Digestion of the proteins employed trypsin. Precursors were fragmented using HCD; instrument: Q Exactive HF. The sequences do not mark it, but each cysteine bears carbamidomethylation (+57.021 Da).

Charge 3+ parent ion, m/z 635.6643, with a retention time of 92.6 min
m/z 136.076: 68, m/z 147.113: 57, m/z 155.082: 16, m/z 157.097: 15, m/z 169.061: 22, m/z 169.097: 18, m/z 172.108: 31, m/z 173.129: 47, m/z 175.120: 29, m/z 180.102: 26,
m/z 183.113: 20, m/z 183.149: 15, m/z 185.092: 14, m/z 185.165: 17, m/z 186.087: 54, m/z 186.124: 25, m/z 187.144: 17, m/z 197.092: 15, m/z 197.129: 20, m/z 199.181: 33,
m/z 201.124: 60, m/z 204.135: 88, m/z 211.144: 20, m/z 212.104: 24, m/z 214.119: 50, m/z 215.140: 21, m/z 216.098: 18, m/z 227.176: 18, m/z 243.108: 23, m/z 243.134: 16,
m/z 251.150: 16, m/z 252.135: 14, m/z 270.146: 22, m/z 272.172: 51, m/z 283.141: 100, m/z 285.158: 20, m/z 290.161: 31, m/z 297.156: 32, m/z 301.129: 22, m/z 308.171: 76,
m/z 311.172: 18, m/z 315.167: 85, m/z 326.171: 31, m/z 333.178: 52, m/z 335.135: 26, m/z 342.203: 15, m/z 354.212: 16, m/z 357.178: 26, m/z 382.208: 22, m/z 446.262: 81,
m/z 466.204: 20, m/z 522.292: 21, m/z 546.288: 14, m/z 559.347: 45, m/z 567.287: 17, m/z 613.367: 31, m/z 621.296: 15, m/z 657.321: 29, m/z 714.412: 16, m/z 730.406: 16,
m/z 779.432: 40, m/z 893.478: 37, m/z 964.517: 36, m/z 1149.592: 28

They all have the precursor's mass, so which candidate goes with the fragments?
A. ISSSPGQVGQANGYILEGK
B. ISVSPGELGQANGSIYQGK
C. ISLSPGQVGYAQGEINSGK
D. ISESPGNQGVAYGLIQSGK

A, i.e. ISSSPGQVGQANGYILEGK. Matched ions (b and y): 11 for A, 3 for B, 3 for C and 3 for D.

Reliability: 0.99
Assignments:
136.076 → imm(Y)
147.113 → y1
155.082 → internal-PG
157.097 → internal-VG
173.129 → a2
183.113 → b2-H2O
185.092 → internal-SP
186.087 → internal-GQ
186.124 → y2-H2O
199.181 → internal-IL-CO
201.124 → b2
204.135 → y2
215.140 → internal-LE-CO
227.176 → internal-IL
243.108 → internal-ANG
243.134 → internal-LE
270.146 → b3-H2O
283.141 → internal-PGQ
285.158 → internal-GQV
315.167 → y3-H2O
333.178 → y3
335.135 → internal-NGY
357.178 → b4-H2O
382.208 → internal-PGQV
446.262 → y4
559.347 → y5
567.287 → internal-PGQVGQ
657.321 → b7
779.432 → y7
893.478 → y8
964.517 → y9
1149.592 → y11